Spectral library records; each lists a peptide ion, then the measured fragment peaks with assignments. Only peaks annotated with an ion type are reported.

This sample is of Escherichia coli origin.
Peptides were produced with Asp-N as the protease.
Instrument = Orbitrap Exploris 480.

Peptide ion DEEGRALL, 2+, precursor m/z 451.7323
132.102 : 1388 = y1
217.082 : 5112 = a2
245.077 : 2117 = b2
245.186 : 167 = y2
343.173 : 141 = EGR internal
414.210 : 202 = EGRA internal
472.325 : 178 = y4
529.346 : 4407 = y5
587.243 : 524 = b5
630.285 : 810 = a6
640.270 : 217 = b6-H2O
640.378 : 1008 = y6-H2O
658.280 : 1783 = b6
658.389 : 10000 = y6
743.369 : 1844 = a7
753.353 : 277 = b7-H2O
769.421 : 487 = y7-H2O
771.364 : 1661 = b7
787.431 : 217 = y7
Conf.: high, 99%

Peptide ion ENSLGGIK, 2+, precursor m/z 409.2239
129.102 : 1201 = y1-H2O
130.086 : 908 = y1-NH3
147.113 : 1934 = y1
173.129 : 343 = SL-CO internal
201.124 : 221 = SL internal
216.098 : 162 = a2
226.082 : 1680 = b2-H2O
227.067 : 200 = b2-NH3
228.135 : 214 = LGG internal
244.093 : 270 = b2
260.197 : 470 = y2
313.114 : 1144 = b3-H2O
315.166 : 304 = NSL internal
317.219 : 1086 = y3
335.698 : 201 = y7-H2O^2
374.240 : 10000 = y4
426.198 : 189 = b4-H2O
487.324 : 1937 = y5
574.356 : 4736 = y6
671.373 : 364 = y7-NH3
688.399 : 1245 = y7
Conf.: high, 99%

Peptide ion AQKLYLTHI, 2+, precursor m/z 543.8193
183.077 : 2499 = b2-NH3
200.103 : 3309 = b2
239.114 : 754 = TH internal
251.151 : 362 = y2-H2O
269.161 : 4388 = y2
277.155 : 378 = LY internal
311.171 : 491 = b3-NH3
352.198 : 554 = y3-H2O
370.209 : 2639 = y3
423.272 : 611 = b4-H2O
435.758 : 379 = y7-NH3^2
441.282 : 1776 = b4
483.293 : 1790 = y4
499.295 : 809 = y8-H2O^2
515.262 : 507 = YLTH internal
518.334 : 479 = KLYL internal
604.346 : 387 = b5
628.345 : 1038 = y5-H2O
646.356 : 6210 = y5
741.430 : 490 = y6-H2O
759.440 : 5476 = y6
800.468 : 475 = b7-H2O
818.477 : 882 = b7
869.526 : 709 = y7-H2O
887.535 : 10000 = y7
927.542 : 360 = a8
955.540 : 1075 = b8
998.564 : 1673 = y8-NH3
1086.631 : 2596 = precursor
Conf.: high, 99%